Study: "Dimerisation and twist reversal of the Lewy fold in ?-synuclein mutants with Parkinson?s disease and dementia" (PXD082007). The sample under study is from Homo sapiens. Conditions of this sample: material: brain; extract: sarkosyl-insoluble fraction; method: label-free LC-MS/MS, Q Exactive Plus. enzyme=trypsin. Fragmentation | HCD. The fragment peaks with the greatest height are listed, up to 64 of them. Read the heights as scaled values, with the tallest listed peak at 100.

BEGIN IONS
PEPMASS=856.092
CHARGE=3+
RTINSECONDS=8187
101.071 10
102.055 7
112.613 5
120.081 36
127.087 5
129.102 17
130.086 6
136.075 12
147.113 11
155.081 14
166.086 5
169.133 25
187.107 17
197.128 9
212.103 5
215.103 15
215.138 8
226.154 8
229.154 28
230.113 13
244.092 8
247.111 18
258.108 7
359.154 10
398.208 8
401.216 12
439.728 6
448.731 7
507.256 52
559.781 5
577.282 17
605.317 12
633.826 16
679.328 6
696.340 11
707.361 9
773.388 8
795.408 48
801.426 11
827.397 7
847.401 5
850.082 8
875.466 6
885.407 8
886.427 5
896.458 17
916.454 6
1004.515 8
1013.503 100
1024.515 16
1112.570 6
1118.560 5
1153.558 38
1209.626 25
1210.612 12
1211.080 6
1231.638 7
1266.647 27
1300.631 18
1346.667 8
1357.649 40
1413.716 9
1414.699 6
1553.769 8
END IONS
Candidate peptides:
1. AN(-nh3)SVRNAVTQEFGPVPDTARYYK (35%)
2. ANSVRN(-nh3)AVTQEFGPVPDTARYYK (35%)
The site of the modification is ambiguous.
Observed mass: 2565.254 Da
Marked peaks (best match):
y8 1013.503
y8++ 507.256
b8 795.408
b13 1357.649
b11 1153.558
imm(F) 120.081
y11 1266.647
y10 1209.626
int. PV-CO 169.133
b12 1300.631
b11++ 577.282
y1-H2O 129.102
int. SV 187.107
b9 896.458
b10 1024.515
y11++ 633.826
int. GP 155.081
int. TQ 230.113
imm(Y) 136.075
y6++ 401.216
y10++ 605.317
y6 801.426
b7 696.340
y1 147.113
imm(Q) 101.071
int. TQE 359.154
y12 1413.716
y12++ 707.361
int. PV 197.128
p-H2O+++ 850.082
b8++ 398.208
b15 1553.769
b9++ 448.731
y14-NH3++ 827.397
int. QE 258.108
imm(E) 102.055
y7 916.454
y1-NH3 130.086
y9 1112.570
b9-H2O++ 439.728
b13++ 679.328
y15++ 886.427
int. TQ-H2O 212.103
int. GP-CO 127.087